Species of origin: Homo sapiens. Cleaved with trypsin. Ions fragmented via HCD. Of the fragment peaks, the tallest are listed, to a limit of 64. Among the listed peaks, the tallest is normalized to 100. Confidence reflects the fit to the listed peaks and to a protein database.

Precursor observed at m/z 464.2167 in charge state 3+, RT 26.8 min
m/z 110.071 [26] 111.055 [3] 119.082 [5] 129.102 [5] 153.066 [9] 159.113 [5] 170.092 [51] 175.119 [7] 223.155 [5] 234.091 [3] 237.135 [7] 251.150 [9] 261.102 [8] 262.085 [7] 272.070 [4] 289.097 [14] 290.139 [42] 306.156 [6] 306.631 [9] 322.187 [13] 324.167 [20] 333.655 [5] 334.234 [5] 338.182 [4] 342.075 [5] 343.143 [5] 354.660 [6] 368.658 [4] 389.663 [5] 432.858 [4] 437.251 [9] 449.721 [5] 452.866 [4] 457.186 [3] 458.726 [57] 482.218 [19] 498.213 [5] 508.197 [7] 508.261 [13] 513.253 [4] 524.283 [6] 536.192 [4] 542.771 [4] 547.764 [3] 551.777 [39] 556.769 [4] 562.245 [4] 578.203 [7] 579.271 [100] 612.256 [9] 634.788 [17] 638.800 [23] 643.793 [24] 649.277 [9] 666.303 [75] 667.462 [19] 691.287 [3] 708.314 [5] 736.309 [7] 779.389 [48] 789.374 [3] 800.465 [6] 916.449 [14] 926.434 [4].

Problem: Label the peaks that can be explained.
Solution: y1 (175.119) | y2 (322.187) | y3 (482.218) | y4 (579.271) | y4^2 (290.139) | y5 (666.303) | y5^2 (333.655) | y6 (779.389) | y7 (916.449) | y7^2 (458.726) | y8^2 (508.261) | y9^2 (551.777) | b2 (289.097) | b5 (612.256) | b5^2 (306.631) | y4-NH3 (562.245) | y5-NH3 (649.277) | y7-H2O^2 (449.721) | y9-H2O^2 (542.771) | b2-NH3 (272.070) | b4-H2O (457.186) | b6-NH3 (708.314) | b6-NH3^2 (354.660) | a2 (261.102) | internal HL-CO (223.155) | internal VH (237.135) | internal HL (251.150) | internal SVH-H2O (306.156) | internal SVH (324.167) | internal HLS (338.182) | internal SVHL (437.251) | imm. H (110.071)

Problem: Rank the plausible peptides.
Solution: (carb)-NMSVHLSPC(cam)FR
Estimated probability: 0.99